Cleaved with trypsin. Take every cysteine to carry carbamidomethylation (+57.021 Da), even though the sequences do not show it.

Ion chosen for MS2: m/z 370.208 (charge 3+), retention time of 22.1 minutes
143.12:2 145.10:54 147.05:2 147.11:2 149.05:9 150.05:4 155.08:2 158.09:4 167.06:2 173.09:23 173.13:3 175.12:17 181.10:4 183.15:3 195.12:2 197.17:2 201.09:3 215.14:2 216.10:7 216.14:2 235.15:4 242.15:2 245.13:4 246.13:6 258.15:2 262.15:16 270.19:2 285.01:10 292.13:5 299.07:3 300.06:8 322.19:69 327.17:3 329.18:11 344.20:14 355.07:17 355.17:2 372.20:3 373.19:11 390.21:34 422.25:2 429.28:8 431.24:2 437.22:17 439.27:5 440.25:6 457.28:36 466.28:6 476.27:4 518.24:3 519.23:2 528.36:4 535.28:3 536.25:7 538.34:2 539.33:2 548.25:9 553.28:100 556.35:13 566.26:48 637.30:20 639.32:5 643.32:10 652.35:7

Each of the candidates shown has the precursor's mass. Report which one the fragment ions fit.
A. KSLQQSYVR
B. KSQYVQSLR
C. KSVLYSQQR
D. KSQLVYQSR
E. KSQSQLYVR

The answer is D.

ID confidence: 99%
Peak labels: 553.28 y4, 457.28 b4, 390.21 y3, 175.12 y1, 262.15 y2, 344.20 b3, 556.35 b5, 329.18 int(SQL), 373.19 y3-NH3, 429.28 a4, 652.35 y5, 536.25 y4-NH3, 216.10 int(SQ), 440.25 b4-NH3, 439.27 b4-H2O, 292.13 int(YQ), 528.36 a5, 158.09 y1-NH3, 245.13 y2-NH3, 327.17 b3-NH3, 372.20 y3-H2O, 242.15 int(QL), 216.14 b2, 538.34 b5-H2O